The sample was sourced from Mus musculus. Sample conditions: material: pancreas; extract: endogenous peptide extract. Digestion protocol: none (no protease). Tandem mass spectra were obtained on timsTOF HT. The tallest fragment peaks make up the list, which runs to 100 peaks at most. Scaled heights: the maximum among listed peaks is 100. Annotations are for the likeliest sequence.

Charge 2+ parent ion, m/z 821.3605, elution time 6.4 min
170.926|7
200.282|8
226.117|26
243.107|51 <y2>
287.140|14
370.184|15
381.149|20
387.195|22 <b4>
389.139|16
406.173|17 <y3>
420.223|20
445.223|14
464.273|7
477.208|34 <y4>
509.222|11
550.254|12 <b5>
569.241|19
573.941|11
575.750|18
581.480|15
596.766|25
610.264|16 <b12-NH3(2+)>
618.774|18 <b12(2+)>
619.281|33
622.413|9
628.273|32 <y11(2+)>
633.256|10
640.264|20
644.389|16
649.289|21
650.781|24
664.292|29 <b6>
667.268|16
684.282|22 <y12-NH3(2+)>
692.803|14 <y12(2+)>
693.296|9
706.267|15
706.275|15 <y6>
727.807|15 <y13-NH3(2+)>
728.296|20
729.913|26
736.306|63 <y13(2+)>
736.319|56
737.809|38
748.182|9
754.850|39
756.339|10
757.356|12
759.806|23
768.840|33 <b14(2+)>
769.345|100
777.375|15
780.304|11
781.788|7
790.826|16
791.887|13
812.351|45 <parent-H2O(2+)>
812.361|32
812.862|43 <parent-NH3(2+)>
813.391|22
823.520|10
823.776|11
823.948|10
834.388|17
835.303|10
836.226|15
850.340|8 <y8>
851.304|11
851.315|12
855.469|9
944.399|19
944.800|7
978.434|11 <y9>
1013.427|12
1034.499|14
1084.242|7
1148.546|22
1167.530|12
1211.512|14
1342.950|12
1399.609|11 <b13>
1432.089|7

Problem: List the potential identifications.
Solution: {"AVSEYNKGSNDAYHS": 0.99}

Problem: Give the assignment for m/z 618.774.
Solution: At m/z 618.774: b12(2+), corresponding to the first 12 residues (AVSEYNKGSNDA), charge 2+.

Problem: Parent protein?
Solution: Cystatin-C (Cst3, P21460), residues 50 to 64.

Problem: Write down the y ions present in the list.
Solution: y2, y3, y4, y6, y8, y9, y11, y12 and y13.